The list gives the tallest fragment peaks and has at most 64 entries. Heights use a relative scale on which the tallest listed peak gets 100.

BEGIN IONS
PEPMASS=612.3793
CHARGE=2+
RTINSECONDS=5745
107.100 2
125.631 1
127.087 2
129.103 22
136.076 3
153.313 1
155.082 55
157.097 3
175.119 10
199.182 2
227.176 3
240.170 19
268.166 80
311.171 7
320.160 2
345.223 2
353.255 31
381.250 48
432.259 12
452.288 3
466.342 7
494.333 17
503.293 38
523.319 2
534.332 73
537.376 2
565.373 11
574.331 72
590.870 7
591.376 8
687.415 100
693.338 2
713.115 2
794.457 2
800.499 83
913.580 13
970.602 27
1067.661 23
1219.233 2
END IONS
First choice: [+43.0058]-IPGIIIAASAVR
Probability: 99%
Theoretical neutral mass: 1222.7398 Da
Backbone bonds with an ion: 10 of 11
From protein: DNA replication licensing factor MCM5 (MCM5, P33992)
Protein positions: 151-162
Species: Homo sapiens
Precursor neutral mass: 1222.744 Da
Peak annotations:
687.415	y7+
800.499	y8+
268.166	internal PGI
534.332	y11++
574.331	y6+
155.082	internal PG
381.250	internal PGII
503.293	y5+
970.602	y10+
1067.661	y11+
129.103	a1+
494.333	internal PGIII
913.580	y9+
432.259	y4+
565.373	internal PGIIIA
175.119	y1+
311.171	b3+
227.176	internal II
157.097	b1+
127.087	internal PG-CO
199.182	internal II-CO
345.223	y3+

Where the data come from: Species sampled: Homo sapiens. Sample details: extract: whole proteome; method: triplex SILAC (light/medium/heavy), basic reversed-phase fractionation, Q Exactive; silac mix: light DMSO, medium lenalidomide 1 uM, heavy lenalidomide 10 uM; fraction: 05. Protein cleavage by trypsin. Precursors were fragmented using HCD.